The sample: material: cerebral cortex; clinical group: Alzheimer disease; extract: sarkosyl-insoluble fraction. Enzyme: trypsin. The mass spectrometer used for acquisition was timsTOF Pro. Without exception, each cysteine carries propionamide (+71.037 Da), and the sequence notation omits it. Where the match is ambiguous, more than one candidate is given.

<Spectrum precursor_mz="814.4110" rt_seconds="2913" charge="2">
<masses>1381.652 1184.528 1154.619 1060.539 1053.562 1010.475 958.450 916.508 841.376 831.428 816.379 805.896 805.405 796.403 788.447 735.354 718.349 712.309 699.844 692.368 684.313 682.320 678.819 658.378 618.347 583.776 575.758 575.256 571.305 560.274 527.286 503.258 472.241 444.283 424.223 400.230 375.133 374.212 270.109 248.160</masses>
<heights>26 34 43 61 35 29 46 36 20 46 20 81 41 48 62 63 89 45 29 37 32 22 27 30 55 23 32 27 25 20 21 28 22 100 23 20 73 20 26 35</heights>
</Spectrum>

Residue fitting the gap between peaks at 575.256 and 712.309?
The interval measures 137.053 and matches histidine (H), residue mass 137.059.

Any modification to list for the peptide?
The answer is no.

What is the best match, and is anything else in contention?
ACEVTHQGLSSPVTK [0.99]

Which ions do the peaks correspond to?
444.283 = y4, 805.896 = parent-NH3 2+, 375.133 = b3, 788.447 = y8, 618.347 = y6, 712.309 = b6, 1154.619 = y11, 805.405 = parent-H2O 2+, 916.508 = y9, 1053.562 = y10, 248.160 = y2, 1184.528 = b11, 684.313 = a6, 1010.475 = b9, 575.256 = b5, 583.776 = b11-H2O 2+, 682.320 = b13-NH3 2+, 527.286 = y10 2+

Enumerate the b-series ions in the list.
b3, b5, b6, b9 and b11.

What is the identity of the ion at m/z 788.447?
m/z 788.447: y8, the last 8 residues (GLSSPVTK), charge 1+.

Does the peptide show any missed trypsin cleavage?
Zero.

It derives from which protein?
Immunoglobulin kappa constant (IGKC, P01834), residues 86 to 100; the same sequence is also encoded elsewhere (other genes: 1).